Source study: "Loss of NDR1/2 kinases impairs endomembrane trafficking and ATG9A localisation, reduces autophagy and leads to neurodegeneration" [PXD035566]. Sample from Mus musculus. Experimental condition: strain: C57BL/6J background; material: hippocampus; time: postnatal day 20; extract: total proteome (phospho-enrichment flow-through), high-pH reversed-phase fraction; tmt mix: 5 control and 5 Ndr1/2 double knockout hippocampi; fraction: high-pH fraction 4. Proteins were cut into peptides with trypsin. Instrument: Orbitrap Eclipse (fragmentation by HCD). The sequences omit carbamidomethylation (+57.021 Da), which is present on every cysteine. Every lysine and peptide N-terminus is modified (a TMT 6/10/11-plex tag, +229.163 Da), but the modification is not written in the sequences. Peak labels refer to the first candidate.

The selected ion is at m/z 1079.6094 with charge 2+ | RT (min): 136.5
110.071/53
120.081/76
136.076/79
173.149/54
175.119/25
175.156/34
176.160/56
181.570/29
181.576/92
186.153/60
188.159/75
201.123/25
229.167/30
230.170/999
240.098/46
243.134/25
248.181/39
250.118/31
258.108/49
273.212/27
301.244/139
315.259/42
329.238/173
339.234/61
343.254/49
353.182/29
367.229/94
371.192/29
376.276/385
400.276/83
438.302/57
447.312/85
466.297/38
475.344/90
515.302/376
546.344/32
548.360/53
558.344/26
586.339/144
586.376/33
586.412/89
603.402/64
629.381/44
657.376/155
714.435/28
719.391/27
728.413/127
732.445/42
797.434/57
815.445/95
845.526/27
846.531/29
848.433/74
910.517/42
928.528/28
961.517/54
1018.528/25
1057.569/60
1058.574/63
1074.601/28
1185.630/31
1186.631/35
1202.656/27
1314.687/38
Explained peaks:
| m/z | ion |
|---|---|
| 376.276 | y1 +K |
| 475.344 | y2 +V |
| 603.402 | y3 +Q |
| 732.445 | y4 +E |
| 845.526 | y5 +L |
| 329.238 | b1 +V |
| 400.276 | b2 +A |
| 515.302 | b3 +D |
| 586.339 | b4 +A |
| 657.376 | b5 +A |
| 728.413 | b6 +A |
| 815.445 | b7 +S |
| 928.528 | b8 +L |
| 1057.569 | b9 +E |
| 1185.630 | b10 +Q |
| 586.376 | y3-NH3 |
| 714.435 | y4-H2O |
| 797.434 | b7-H2O |
| 910.517 | b8-H2O |
| 301.244 | a1 |
| 558.344 | a4 |
| 629.381 | a5 |
| 201.123 | internal SL |
| 240.098 | internal EQ-H2O |
| 243.134 | internal LE |
| 258.108 | internal EQ |
| 353.182 | internal LEQ-H2O |
| 371.192 | internal LEQ |
| 230.170 | cleaved tag |
| 846.531 | y5 iso1 |
| 1058.574 | b9 iso1 |
| 1186.631 | b10 iso1 |
Sequence: VADAAASLEQQLEQVK
Estimated confidence: 99%
Modified residues: only the fixed ones; Molecular formula: C88[13C]8H162N22[15N]2O31; Matched intensity: 69%; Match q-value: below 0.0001; Measured neutral mass: 2157.204 Da; Order taken from the database: none